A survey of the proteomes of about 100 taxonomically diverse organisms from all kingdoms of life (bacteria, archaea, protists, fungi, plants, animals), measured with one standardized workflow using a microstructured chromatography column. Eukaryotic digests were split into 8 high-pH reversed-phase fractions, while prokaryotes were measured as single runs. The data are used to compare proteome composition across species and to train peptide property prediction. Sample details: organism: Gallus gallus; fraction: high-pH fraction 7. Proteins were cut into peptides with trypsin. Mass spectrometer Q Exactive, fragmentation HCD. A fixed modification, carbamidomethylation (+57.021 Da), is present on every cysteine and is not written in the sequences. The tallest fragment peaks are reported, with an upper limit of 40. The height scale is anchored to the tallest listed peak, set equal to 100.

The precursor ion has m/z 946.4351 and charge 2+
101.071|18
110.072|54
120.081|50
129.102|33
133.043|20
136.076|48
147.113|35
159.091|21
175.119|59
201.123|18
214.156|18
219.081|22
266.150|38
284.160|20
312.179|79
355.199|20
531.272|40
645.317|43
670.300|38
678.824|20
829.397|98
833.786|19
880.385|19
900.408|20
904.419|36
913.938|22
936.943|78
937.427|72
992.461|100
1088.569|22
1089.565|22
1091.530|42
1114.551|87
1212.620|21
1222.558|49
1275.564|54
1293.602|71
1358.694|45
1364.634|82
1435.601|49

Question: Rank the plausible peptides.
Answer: DEPSVAAMVYPFTGDHR (near certain, 99%)

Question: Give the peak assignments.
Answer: y8 = 992.461, y7 = 829.397, y12 = 1364.634, y2 = 312.179, precursor-H2O^2 = 937.427, y11 = 1293.602, y1 = 175.119, imm(H) = 110.072, imm(F) = 120.081, y10 = 1222.558, imm(Y) = 136.076, y9 = 1091.530, b7 = 670.300, internal PSV-H2O = 266.150, internal PSVA = 355.199, internal PSV = 284.160, b9 = 900.408